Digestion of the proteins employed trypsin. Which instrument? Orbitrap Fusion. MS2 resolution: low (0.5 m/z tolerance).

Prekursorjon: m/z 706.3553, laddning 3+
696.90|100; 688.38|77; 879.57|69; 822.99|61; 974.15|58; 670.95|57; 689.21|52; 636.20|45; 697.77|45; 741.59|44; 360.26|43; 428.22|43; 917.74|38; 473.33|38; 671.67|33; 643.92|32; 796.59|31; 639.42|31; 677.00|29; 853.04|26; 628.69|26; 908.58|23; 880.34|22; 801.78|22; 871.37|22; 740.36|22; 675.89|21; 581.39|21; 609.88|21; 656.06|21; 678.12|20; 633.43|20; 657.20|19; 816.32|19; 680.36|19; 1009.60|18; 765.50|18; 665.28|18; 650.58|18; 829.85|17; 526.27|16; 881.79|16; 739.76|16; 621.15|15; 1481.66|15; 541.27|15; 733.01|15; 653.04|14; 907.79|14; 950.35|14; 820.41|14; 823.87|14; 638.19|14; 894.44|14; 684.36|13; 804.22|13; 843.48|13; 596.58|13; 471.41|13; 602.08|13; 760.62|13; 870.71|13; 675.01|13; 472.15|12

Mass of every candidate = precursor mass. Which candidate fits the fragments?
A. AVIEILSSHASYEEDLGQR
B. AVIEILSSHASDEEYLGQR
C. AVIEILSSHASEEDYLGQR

(B)

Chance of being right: 99%
Labelled peaks:
360.26 → y3
473.33 → y4
526.27 → b5
636.20 → y5
639.42 → b6
653.04 → y11^2
677.00 → b13^2
739.76 → y13^2
741.59 → b14^2
765.50 → y6
796.59 → y14^2
822.99 → b15^2
853.04 → y15^2
870.71 → b16-H2O^2
879.57 → b16^2
894.44 → y7
917.74 → y16^2
974.15 → y17^2
1009.60 → y8
1481.66 → b14